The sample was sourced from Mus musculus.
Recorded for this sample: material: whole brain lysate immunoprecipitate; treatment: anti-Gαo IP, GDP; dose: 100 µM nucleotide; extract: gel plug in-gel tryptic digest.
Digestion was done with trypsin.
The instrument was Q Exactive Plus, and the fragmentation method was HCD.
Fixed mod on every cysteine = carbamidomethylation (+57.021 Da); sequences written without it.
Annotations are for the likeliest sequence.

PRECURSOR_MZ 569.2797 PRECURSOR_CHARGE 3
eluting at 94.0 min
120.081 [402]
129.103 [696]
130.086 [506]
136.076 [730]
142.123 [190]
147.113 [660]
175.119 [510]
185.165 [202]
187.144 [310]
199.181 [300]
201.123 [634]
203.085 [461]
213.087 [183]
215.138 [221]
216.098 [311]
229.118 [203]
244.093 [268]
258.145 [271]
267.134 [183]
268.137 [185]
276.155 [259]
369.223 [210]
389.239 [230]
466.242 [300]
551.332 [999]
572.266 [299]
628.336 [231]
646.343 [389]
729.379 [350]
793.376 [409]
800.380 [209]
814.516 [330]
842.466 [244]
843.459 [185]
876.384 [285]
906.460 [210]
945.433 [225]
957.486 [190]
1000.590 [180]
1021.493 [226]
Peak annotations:
ion	m/z
y1	147.113
y2	276.155
y3	389.239
y5	646.343
y6	793.376
y7	906.460
y8	1021.493
b2	215.138
b5	572.266
b7	800.380
y1-H2O	129.103
y1-NH3	130.086
y2-H2O	258.145
y5-H2O	628.336
y6-CH4SO	729.379
y7-CH4SO	842.466
y8-CH4SO	957.486
a2	187.144
Top hit: LTNENLDLM(ox)EQLEK (99%)
PTMs: oxidation on M9; Mass error: -4.0 ppm; Matched intensity: 44%; Bonds covered: 9 of 13; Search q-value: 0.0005; Protein: Unconventional myosin-Va (Myo5a, D3Z4J3); Location: 1408-1421; Species: Mus musculus; Precursor neutral mass: 1704.817 Da; Order taken from the database: L1-T2, N3-N5, E10-Q11